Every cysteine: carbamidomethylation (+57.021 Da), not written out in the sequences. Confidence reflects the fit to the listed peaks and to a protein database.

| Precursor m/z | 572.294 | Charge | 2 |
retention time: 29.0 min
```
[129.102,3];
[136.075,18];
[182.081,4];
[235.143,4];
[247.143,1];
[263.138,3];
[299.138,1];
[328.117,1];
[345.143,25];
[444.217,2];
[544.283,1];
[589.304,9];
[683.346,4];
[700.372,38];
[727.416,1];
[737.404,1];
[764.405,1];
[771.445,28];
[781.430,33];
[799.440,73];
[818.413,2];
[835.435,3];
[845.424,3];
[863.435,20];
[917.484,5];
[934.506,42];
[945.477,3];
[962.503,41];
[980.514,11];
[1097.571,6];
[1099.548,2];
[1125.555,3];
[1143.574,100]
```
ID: TGREQKVYY - confident, 99%
Modified residues: none
Theoretical neutral mass: 1142.5720 Da
Explained intensity: 84%
Bond coverage: 4 of 8
Protein: Tuftelin-interacting protein 11 (TFIP11, Q9UBB9)
Residues the ladder does not order: T1-E4, Q5-K6
Matched peaks: 182.081 -> y1, 345.143 -> y2, 444.217 -> b4, 700.372 -> b6, 799.440 -> b7, 962.503 -> b8, 683.346 -> b6-NH3, 781.430 -> b7-H2O, 945.477 -> b8-NH3, 771.445 -> a7, 934.506 -> a8, 1143.574 -> parent, 235.143 -> int(VY-CO), 263.138 -> int(VY), 136.075 -> Y immonium

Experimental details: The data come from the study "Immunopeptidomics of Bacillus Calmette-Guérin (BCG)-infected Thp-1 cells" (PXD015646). Sample details: organism: Homo sapiens infected with Mycobacterium bovis BCG; strain: THP-1; material: macrophage-like cells (PMA-differentiated); treatment: infection with BCG-GFP; extract: HLA class I-bound peptides (W6/32 immunoprecipitation); fraction: pooled odd HPLC fractions. There was no protease digestion in this experiment. The experiment used Orbitrap Fusion Lumos as its mass spectrometer.